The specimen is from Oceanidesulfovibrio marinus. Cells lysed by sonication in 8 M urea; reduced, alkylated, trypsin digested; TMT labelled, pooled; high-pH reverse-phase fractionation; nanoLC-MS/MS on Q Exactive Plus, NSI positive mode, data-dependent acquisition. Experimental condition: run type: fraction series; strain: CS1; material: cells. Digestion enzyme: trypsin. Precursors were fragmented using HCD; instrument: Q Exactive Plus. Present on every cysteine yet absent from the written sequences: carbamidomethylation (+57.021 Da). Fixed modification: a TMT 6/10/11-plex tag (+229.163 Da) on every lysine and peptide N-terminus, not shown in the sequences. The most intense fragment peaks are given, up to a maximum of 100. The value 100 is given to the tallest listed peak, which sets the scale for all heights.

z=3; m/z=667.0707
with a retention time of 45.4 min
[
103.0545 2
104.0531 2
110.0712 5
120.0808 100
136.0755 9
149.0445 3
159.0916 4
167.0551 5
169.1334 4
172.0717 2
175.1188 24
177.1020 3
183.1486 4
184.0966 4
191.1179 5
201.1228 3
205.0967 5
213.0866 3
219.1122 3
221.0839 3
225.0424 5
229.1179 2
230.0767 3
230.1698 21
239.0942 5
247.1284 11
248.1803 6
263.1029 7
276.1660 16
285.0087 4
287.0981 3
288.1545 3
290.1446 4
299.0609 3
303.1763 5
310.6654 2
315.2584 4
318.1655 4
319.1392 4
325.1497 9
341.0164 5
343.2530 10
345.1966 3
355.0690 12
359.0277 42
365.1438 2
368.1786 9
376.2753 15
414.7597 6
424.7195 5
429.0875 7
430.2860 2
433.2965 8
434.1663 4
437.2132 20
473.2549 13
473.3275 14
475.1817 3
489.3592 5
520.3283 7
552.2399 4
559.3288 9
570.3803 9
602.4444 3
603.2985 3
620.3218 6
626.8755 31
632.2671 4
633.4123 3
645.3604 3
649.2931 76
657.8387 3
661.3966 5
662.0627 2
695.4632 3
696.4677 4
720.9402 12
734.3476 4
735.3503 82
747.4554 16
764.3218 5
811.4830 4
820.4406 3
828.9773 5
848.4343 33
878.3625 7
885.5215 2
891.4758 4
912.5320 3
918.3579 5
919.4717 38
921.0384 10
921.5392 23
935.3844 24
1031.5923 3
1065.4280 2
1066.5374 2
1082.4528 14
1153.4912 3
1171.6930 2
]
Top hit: ISELRPVLDNLSGK
Confidence in the match: good
Mass error: +1.2 ppm
Bond coverage: 9 of 13
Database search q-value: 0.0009
Cleavage: one end was not made by the enzyme
Ion assignments: {"230.1698": "intact tag", "315.2584": "a(1)", "343.2530": "b(1)", "376.2753": "y(1)", "414.7597": "b(5)^2+", "430.2860": "b(2)", "433.2965": "y(2)", "520.3283": "y(3)", "559.3288": "b(3)", "626.8755": "b(9)^2+", "633.4123": "y(4)", "661.3966": "p-NH3^3+", "720.9402": "y(11)^2+", "747.4554": "y(5)", "811.4830": "b(5)-NH3", "828.9773": "y(13)^2+", "1171.6930": "y(9)"}